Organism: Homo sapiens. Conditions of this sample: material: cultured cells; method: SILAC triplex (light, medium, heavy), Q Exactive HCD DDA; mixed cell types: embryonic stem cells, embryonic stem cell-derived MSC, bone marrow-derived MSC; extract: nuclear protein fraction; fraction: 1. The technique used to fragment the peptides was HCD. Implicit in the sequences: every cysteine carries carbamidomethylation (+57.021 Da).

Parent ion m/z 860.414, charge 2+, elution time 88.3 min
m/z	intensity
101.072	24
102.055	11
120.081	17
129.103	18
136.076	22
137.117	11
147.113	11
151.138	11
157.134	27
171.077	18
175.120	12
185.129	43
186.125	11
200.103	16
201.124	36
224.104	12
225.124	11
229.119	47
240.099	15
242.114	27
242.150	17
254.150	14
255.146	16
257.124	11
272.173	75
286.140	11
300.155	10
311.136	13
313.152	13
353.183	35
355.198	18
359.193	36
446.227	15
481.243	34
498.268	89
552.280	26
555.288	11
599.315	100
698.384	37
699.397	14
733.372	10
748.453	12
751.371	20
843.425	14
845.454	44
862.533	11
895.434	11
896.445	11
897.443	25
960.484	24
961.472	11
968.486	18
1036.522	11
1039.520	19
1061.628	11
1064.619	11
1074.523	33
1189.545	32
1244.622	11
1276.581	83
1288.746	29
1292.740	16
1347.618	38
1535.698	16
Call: LASTASDNDFVTPEPR [0.99]
Modifications: none | Chemical formula: C73H114N20O28 | Matched intensity: 53%
Interpreted peaks:
| m/z | ion |
|---|---|
| 102.055 | imm. E |
| 120.081 | imm. F |
| 157.134 | a(2) |
| 175.120 | y(1) |
| 185.129 | b(2) |
| 201.124 | int VT |
| 254.150 | b(3)-H2O |
| 255.146 | y(2)-NH3 |
| 272.173 | y(2) |
| 355.198 | b(4)-H2O |
| 481.243 | y(4)-NH3 |
| 498.268 | y(4) |
| 599.315 | y(5) |
| 698.384 | y(6) |
| 845.454 | y(7) |
| 960.484 | y(8) |
| 1074.523 | y(9) |
| 1189.545 | y(10) |
| 1276.581 | y(11) |
| 1347.618 | y(12) |
| 1535.698 | y(14) |